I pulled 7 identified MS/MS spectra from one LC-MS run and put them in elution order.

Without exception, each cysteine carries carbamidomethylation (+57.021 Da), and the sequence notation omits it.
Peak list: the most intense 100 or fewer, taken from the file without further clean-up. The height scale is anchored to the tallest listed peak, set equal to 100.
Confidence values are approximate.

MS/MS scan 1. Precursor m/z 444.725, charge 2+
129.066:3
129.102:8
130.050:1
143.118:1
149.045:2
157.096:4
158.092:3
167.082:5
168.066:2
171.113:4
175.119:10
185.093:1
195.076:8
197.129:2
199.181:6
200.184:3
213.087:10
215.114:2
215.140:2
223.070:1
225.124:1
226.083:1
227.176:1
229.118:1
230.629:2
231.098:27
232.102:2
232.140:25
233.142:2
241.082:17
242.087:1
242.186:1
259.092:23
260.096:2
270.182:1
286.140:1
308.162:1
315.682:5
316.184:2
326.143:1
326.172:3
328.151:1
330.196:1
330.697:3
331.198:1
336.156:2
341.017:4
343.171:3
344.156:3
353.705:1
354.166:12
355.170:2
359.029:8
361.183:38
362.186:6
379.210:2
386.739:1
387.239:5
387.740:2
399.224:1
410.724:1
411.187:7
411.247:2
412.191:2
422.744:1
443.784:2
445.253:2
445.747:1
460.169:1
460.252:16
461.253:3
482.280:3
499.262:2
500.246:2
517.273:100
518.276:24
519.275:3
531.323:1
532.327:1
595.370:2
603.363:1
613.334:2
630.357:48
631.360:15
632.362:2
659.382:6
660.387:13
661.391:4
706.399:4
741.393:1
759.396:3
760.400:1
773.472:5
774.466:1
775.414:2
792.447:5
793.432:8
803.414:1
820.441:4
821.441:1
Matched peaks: y5 (517.273), y6 (630.357), y3 (361.183), a2 (231.098), y2 (232.140), y5+i (518.276), b2 (259.092), b2-H2O (241.082), y4 (460.252), y6+i (631.360), b3-H2O (354.166), y1 (175.119), int. GV-CO (129.102), b4-H2O (411.187), y3+i (362.186), y6^2 (315.682), int. GV (157.096), int. LG (171.113), y7 (759.396), y4+i (461.253), y1-NH3 (158.092), y3-H2O (343.171), y3-NH3 (344.156), y5+2i (519.275), y2+i (233.142), y2-NH3 (215.114), a2+i (232.102), y5-NH3 (500.246), b2+i (260.096), b3-H2O+i (355.170), y4^2 (230.629), y6+2i (632.362), y5-H2O (499.262), y6^2+i (316.184), b4-H2O+i (412.191), y6-NH3 (613.334), b2-H2O+i (242.087), y7+i (760.400), y7-H2O (741.393), int. LG-CO (143.118), int. GVE (286.140), int. LGV (270.182), int. ELGV (399.224), int. VE (229.118)
Match: EELGVEGR
P(correct): 99%

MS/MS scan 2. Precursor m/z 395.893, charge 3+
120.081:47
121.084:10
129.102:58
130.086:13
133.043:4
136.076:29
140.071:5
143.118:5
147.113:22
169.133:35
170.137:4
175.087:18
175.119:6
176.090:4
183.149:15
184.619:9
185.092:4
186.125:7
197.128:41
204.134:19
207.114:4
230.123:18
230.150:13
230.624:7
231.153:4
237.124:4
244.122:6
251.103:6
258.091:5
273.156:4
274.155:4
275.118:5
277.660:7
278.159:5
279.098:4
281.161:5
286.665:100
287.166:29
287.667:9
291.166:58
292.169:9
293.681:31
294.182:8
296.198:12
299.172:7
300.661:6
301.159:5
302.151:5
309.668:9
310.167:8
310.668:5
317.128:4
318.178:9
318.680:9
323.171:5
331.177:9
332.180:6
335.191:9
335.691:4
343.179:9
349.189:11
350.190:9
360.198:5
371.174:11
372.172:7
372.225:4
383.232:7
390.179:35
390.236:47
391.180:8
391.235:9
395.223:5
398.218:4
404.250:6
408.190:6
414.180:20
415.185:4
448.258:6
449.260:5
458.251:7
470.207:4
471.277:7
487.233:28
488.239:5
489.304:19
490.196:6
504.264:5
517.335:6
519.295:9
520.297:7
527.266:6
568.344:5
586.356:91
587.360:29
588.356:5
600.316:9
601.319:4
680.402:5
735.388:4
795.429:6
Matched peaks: y6 (586.356), y1-H2O (129.102), y3 (291.166), y4 (390.236), b3 (390.179), y6^2 (293.681), y6+i (587.360), b4 (487.233), y1 (147.113), y2 (204.134), y5 (489.304), y1-NH3 (130.086), b2 (230.150), int. PVV (296.198), b6^2 (349.189), int. CPI (371.174), b5 (600.316), y3+i (292.169), y6^2+i (294.182), b3+i (391.180), y2-H2O (186.125), b3-H2O (372.172), b5^2 (300.661), b8^2 (448.258), b4^2 (244.122), y6-H2O (568.344), b5^2+i (301.159), b4+i (488.239), imm(C(cam)) (133.043), y4-H2O (372.225), b5+i (601.319), b2+i (231.153), y3-H2O (273.156), b4-NH3 (470.207)
Match: TKCPIPVVSGK
P(correct): 99%
Another precursor seems to contribute: QTYDYLKEK (3+), giving y3 (404.250), y4 (517.335), y5 (680.402), y6 (795.429)

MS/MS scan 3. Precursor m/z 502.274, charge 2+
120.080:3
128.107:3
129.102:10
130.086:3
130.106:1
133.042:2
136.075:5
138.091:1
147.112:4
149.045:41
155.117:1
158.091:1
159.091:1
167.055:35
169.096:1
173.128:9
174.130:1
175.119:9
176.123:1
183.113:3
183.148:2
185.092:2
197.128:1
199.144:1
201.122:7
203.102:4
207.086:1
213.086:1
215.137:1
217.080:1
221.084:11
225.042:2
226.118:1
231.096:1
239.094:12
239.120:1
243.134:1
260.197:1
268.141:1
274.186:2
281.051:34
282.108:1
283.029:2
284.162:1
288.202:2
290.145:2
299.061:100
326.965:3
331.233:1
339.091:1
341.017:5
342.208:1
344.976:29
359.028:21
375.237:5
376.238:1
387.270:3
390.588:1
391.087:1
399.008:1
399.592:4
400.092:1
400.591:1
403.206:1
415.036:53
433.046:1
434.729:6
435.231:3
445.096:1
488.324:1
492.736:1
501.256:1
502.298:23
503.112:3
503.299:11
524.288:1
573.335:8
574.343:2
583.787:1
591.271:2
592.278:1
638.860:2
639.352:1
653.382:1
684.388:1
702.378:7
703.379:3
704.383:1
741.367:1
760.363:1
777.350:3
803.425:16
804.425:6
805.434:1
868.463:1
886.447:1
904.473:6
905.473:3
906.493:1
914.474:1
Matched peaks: y7 (803.425), y1 (175.119), a2 (173.128), y5 (573.335), b2 (201.122), y6 (702.378), y7+i (804.425), y8 (904.473), y6+i (703.379), y3 (387.270), y8+i (905.473), b2-H2O (183.113), y2 (288.202), y5+i (574.343), b3-H2O (284.162), y6+2i (704.383), y7+2i (805.434), y1-NH3 (158.091), y1+i (176.123), a2+i (174.130)
Match: VTTEADVLR
P(correct): 90%

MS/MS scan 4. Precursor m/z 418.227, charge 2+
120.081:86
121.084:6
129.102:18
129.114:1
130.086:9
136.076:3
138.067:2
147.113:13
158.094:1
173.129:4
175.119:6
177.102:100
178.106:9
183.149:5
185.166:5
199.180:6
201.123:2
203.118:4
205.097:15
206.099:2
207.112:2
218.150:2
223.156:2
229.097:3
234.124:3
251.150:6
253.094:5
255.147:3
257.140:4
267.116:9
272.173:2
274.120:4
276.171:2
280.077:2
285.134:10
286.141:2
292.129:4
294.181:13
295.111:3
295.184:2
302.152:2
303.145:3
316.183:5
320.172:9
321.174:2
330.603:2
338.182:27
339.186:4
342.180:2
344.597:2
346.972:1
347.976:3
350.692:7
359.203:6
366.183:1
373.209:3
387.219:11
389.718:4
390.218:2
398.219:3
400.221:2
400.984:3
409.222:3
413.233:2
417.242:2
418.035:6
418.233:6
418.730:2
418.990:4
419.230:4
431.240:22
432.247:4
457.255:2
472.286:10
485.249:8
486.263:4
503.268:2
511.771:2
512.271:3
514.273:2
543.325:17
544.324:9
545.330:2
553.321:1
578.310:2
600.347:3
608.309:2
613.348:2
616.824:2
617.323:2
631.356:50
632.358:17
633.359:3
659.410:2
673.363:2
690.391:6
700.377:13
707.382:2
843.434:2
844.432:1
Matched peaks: a2 (177.102), imm(F) (120.081), y5 (631.356), int. SLH (338.182), y3 (431.240), y1-H2O (129.102), y5+i (632.358), b2 (205.097), y2 (294.181), y1 (147.113), int. HF (285.134), y1-NH3 (130.086), a2+i (178.106), int. SLH-H2O (320.172), int. FSLH (485.249), int. LH (251.150), imm(F)+i (121.084), y5^2 (316.183), int. SLH+i (339.186), int. SL-CO (173.129), y3+i (432.247), y6^2 (389.718), b3-H2O (274.120), int. HF-CO (257.140), b3 (292.129), p-H2O^2 (409.222), int. LHF (398.219), y5+2i (633.359), y2-H2O (276.171), y5-H2O (613.348), int. LH-CO (223.156), y6^2+i (390.218), y3-H2O (413.233), int. SL (201.123), b2+i (206.099), int. SLH-H2O+i (321.174), y2+i (295.184)
Match: GFSLHFK
P(correct): 99%
Another precursor seems to contribute: M(ox)FALSPR (2+), giving y1 (175.119), y2 (272.173), b2 (295.111), y3 (359.203), y4 (472.286), y5 (543.325), y6 (690.391)

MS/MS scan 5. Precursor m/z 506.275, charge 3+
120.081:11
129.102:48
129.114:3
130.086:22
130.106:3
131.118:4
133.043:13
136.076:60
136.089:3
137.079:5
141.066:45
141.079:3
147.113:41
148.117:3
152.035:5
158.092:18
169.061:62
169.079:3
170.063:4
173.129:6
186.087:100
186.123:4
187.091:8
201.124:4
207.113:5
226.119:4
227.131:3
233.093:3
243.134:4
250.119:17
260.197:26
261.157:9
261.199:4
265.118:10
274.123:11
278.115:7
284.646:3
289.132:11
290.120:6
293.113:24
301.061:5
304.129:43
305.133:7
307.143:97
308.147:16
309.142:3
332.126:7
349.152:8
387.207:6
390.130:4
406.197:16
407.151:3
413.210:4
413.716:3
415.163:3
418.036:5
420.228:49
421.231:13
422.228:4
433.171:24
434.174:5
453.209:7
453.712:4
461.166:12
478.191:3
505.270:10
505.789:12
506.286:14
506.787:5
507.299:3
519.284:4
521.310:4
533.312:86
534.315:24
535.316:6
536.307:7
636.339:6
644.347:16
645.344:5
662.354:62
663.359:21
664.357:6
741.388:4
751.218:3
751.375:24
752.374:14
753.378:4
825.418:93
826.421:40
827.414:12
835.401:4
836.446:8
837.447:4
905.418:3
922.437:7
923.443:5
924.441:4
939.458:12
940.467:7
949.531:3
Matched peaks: y1-H2O (129.102), y1 (147.113), b8-NH3 (751.375), y1-NH3 (130.086), b8-NH3+i (752.374), imm(F) (120.081), y2 (261.157), y7 (836.446), y5 (636.339), y7+i (837.447), b8-NH3+2i (753.378), y4 (521.310), b3-NH3 (226.119), b2 (186.123), y8 (949.531), y1+i (148.117), b6^2 (284.646), y1-H2O+i (130.106)
Match: GKGTHSISLDFINK
P(correct): 90%
Another precursor seems to contribute: ANYELLCK (2+), giving b2 (186.087), y2 (307.143), b3 (349.152), y3 (420.228), b4 (478.191), y4 (533.312), y5 (662.354), y6 (825.418), y7 (939.458)

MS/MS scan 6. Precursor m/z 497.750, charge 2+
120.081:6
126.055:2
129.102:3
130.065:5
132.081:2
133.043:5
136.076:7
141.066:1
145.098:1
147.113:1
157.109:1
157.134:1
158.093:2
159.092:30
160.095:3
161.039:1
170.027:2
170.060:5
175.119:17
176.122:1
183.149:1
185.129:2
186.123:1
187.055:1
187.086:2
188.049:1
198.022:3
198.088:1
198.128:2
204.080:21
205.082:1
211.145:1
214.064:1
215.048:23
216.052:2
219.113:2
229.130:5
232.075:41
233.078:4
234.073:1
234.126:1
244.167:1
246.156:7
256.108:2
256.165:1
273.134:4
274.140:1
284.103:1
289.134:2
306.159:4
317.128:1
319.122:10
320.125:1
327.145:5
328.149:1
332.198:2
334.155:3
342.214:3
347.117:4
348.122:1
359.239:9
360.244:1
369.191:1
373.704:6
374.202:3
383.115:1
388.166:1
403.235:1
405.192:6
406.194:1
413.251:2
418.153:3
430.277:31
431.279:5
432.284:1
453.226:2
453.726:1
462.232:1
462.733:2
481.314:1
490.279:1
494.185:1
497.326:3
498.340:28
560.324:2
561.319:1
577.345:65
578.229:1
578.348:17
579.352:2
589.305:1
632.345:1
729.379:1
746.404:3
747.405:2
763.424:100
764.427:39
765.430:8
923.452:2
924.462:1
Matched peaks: y6 (763.424), y5 (577.345), b2 (232.075), y6+i (764.427), y4 (430.277), imm(W) (159.092), a2 (204.080), y1 (175.119), y5+i (578.348), int. CW-CO (319.122), y3 (359.239), y6+2i (765.430), y2 (246.156), imm(F) (120.081), y6-NH3^2 (373.704), int. WFA (405.192), y4+i (431.279), y2-NH3 (229.130), imm(C(cam)) (133.043), int. WF-CO (306.159), int. CW (347.117), b2+i (233.078), y6-NH3 (746.404), b3 (418.153), imm(W)+i (160.095), y6-NH3^2+i (374.202), y3-NH3 (342.214), int. WF (334.155), int. FAL (332.198), y7 (923.452), y5+2i (579.352), y5-NH3 (560.324), int. AL (185.129), y1-NH3 (158.093), int. FA (219.113), y4-NH3 (413.251), y6-NH3+i (747.405), y7^2+i (462.733), int. CW-CO+i (320.125), y3+i (360.244), int. WFA+i (406.194), y7^2 (462.232), int. CWF (494.185), a2+i (205.082), int. FALA (403.235), int. CW+i (348.122), y7+i (924.462), int. ALA (256.165), y4+2i (432.284), int. AL-CO (157.134), y1-H2O (157.109), y1+i (176.122), b2-H2O (214.064)
Match: ACWFALAR
P(correct): 99%

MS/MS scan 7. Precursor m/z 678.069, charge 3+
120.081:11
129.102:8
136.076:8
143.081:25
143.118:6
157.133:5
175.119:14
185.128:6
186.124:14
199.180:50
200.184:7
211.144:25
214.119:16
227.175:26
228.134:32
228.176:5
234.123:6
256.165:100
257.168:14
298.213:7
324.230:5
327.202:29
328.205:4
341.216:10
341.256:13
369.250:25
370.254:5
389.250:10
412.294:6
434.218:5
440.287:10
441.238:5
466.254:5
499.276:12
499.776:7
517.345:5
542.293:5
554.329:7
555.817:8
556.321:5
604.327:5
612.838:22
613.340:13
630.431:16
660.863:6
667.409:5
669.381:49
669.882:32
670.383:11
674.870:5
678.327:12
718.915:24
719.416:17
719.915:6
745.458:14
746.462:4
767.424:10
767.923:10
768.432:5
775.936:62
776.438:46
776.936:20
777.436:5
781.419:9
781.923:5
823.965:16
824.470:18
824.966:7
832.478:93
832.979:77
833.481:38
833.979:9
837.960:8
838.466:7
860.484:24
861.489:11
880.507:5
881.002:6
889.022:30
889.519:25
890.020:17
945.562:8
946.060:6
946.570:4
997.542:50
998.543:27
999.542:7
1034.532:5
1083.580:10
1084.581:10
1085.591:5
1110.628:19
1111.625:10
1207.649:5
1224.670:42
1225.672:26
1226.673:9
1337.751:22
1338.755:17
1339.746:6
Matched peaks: b3 (256.165), y14^2 (832.478), y14^2+i (832.979), y13^2 (775.936), int. LI-CO (199.180), y8 (997.542), y11^2 (669.381), y13^2+i (776.438), y10 (1224.670), y14^2+2i (833.481), y11^2+i (669.882), int. LN (228.134), y15^2 (889.022), int. LNV (327.202), y8+i (998.543), int. LI (227.175), y10+i (1225.672), b4 (369.250), y15^2+i (889.519), b2 (143.081), y12^2 (718.915), y7 (860.484), y11 (1337.751), y10^2 (612.838), y13^2+2i (776.936), y9 (1110.628), y14-NH3^2+i (824.470), y11+i (1338.755), y15^2+2i (890.020), y12^2+i (719.416), y14-NH3^2 (823.965), y5 (630.431), int. NV (214.119), y1 (175.119), y6 (745.458), b3+i (257.168), y3-H2O^2 (186.124), y10^2+i (613.340), a4 (341.256), y8^2 (499.276), y11^2+2i (670.383), y7+i (861.489), y13-NH3^2+i (767.923), int. ILNV (440.287), y13-NH3^2 (767.424), y3 (389.250), int. ILN (341.216), y9+i (1111.625), y10+2i (1226.673), y14^2+3i (833.979), y9^2 (555.817), y16^2 (945.562), y8^2+i (499.776), int. LI-CO+i (200.184), int. ALI (298.213), y8+2i (999.542), y14-NH3^2+2i (824.966), int. AL (185.128), y16^2+i (946.060), y15-NH3^2+i (881.002), y12^2+2i (719.915), y11-NH3^2 (660.863), y15-NH3^2 (880.507), y13^2+3i (777.436), y13-NH3^2+2i (768.432), y4 (517.345), y10-NH3^2 (604.327), y9^2+i (556.321), int. LI+i (228.176), b4+i (370.254), y10-NH3 (1207.649), int. AL-CO (157.133), int. LNV+i (328.205), y6+i (746.462)
Match: AALILNVINLHDDLKTLR
P(correct): 99%

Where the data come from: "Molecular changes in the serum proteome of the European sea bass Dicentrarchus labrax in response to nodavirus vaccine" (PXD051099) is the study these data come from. Species of origin: Dicentrarchus labrax. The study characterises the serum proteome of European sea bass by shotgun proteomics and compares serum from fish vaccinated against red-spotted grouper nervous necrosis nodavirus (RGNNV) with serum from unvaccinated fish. Sample conditions: material: blood serum. Enzyme: trypsin. Instrument for these spectra: Orbitrap Exploris 480.